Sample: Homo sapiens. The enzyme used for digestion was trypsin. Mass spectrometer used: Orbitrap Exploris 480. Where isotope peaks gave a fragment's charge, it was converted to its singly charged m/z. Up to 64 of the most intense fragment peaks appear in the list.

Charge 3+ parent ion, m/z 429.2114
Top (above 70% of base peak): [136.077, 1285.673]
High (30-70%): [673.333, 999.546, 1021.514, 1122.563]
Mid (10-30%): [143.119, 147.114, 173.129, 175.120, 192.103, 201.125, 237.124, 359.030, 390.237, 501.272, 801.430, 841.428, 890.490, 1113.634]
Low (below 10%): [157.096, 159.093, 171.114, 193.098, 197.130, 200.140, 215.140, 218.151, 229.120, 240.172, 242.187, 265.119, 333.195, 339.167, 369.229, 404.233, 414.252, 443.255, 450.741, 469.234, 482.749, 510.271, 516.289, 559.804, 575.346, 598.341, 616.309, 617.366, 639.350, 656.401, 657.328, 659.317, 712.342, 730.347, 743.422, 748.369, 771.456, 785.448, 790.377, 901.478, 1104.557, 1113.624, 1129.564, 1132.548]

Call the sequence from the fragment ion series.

For the precursor at m/z 429.2114 in charge state 3+, the neutral mass is 1284.612 Da.

The y series is read from the C-terminus and starts from water plus a proton (19.018):
y1 147.114: +128.096 = K
y2 333.195: +186.081 = W
y3 404.233: +71.038 = A
y5 616.309: +212.076 = possibly D + P (order not shown)
y6 673.333: +57.024 = G
y7 801.430: +128.097 = K
y9 1021.514: +220.084 = possibly G + Y (order not shown)
y10 1122.563: +101.049 = T
Difference between MH+ and the last y ion: 163.06 = Y

From these steps alone: YT(220.084 Da)KG(212.076 Da)AWK.

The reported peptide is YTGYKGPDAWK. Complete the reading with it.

220.084: GY, 220.085 by calculation
212.076: PD, 212.080 by calculation
Whole peptide: calculated 1284.614 Da, measured 1284.612.

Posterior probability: 0.99
Peak assignments: 136.077 is imm Y | 147.114 is y1 | 159.093 is imm W | 237.124 is a2 | 265.119 is b2 | 333.195 is y2 | 404.233 is y3 | 482.749 is y8(2+) | 616.309 is y5 | 673.333 is y6 | 801.430 is y7 | 1021.514 is y9 | 1104.557 is y10-18 | 1122.563 is y10